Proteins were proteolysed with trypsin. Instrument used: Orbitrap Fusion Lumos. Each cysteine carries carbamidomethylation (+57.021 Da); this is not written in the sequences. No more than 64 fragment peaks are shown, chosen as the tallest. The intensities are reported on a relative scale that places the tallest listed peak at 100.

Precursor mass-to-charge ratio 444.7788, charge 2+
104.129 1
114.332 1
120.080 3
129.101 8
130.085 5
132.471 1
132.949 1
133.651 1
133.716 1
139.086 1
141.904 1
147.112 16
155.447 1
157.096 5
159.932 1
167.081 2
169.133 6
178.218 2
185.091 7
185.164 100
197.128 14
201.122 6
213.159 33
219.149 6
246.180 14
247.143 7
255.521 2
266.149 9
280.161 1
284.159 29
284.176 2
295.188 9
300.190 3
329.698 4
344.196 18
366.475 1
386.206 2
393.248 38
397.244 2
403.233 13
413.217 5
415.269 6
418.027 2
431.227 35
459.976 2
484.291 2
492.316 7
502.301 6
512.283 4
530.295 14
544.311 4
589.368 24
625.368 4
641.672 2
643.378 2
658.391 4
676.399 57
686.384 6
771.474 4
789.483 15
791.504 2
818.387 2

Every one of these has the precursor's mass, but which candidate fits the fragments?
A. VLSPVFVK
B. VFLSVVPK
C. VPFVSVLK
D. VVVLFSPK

Candidate A. How many b and y ions does each candidate match? 12 for A, 3 for B, 5 for C and 2 for D.

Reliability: 99%
Fragment ions:
mz,ion
147.112,y1
246.180,y2
393.248,y3
492.316,y4
589.368,y5
295.188,y5++
676.399,y6
789.483,y7
213.159,b2
300.190,b3
397.244,b4
643.378,b6
129.101,y1-H2O
130.085,y1-NH3
658.391,y6-H2O
329.698,y6-H2O++
771.474,y7-H2O
625.368,b6-H2O
185.164,a2
157.096,internal SP-CO
167.081,internal SP-H2O
169.133,internal PV-CO
185.091,internal SP
197.128,internal PV
201.122,internal LS
219.149,internal VF-CO
247.143,internal VF
266.149,internal SPV-H2O
284.159,internal SPV
344.196,internal PVF
431.227,internal SPVF
120.080,Imm-F